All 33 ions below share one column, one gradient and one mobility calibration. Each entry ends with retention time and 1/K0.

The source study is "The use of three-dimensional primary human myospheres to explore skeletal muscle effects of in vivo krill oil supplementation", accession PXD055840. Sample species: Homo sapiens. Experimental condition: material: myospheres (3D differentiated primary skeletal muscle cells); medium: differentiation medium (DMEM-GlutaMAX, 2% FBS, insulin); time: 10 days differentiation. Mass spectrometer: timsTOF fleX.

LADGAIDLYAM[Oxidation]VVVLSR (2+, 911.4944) RT 41.4 min; 1/K0 = 1.092
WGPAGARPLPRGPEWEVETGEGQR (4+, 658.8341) RT 33.3 min; 1/K0 = 0.869
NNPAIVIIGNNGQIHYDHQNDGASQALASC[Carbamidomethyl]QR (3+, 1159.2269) RT 25.7 min; 1/K0 = 1.111
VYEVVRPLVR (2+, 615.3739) RT 20.7 min; 1/K0 = 0.921
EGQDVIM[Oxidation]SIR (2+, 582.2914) RT 22.0 min; 1/K0 = 0.863
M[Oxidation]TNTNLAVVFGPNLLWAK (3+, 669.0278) RT 41.6 min; 1/K0 = 0.934
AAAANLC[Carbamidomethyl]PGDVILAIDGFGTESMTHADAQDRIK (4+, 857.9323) RT 39.6 min; 1/K0 = 1.048
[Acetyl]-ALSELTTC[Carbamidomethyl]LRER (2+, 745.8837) RT 26.6 min; 1/K0 = 0.978
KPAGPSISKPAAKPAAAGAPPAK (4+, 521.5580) RT 8.4 min; 1/K0 = 0.856
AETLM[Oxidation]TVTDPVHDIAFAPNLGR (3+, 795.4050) RT 33.4 min; 1/K0 = 0.931
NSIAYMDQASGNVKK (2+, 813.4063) RT 14.7 min; 1/K0 = 1.050
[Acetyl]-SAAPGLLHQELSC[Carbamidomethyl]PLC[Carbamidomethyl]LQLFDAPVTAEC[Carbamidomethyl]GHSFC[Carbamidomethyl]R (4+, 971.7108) RT 41.2 min; 1/K0 = 1.122
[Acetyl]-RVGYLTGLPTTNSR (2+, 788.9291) RT 34.1 min; 1/K0 = 1.022
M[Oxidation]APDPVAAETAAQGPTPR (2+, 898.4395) RT 30.3 min; 1/K0 = 1.075
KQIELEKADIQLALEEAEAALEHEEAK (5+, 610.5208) RT 39.7 min; 1/K0 = 0.899
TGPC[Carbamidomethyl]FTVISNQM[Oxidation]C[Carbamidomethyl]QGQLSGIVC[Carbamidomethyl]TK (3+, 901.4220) RT 31.6 min; 1/K0 = 0.974
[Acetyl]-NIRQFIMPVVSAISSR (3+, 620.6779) RT 32.7 min; 1/K0 = 0.924
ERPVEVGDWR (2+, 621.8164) RT 17.5 min; 1/K0 = 0.870
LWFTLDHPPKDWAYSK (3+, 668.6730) RT 32.3 min; 1/K0 = 0.881
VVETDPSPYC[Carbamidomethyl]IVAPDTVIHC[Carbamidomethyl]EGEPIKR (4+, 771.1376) RT 28.6 min; 1/K0 = 0.938
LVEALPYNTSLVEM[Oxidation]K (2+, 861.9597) RT 30.0 min; 1/K0 = 1.058
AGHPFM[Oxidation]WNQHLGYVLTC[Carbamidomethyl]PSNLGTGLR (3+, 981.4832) RT 32.4 min; 1/K0 = 1.023
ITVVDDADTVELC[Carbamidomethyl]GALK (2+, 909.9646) RT 31.7 min; 1/K0 = 1.086
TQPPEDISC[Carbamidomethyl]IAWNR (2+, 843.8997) RT 28.2 min; 1/K0 = 1.031
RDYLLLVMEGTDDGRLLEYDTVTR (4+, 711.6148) RT 37.8 min; 1/K0 = 0.923
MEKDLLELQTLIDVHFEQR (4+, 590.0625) RT 38.6 min; 1/K0 = 0.870
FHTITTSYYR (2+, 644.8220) RT 17.2 min; 1/K0 = 0.907
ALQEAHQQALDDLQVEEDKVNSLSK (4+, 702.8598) RT 28.4 min; 1/K0 = 0.893
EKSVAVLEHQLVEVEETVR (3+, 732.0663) RT 33.6 min; 1/K0 = 0.880
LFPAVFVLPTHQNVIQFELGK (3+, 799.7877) RT 41.4 min; 1/K0 = 0.920
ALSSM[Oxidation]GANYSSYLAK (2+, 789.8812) RT 22.8 min; 1/K0 = 1.000
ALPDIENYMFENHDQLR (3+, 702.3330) RT 33.8 min; 1/K0 = 0.872
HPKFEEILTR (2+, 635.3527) RT 17.8 min; 1/K0 = 0.915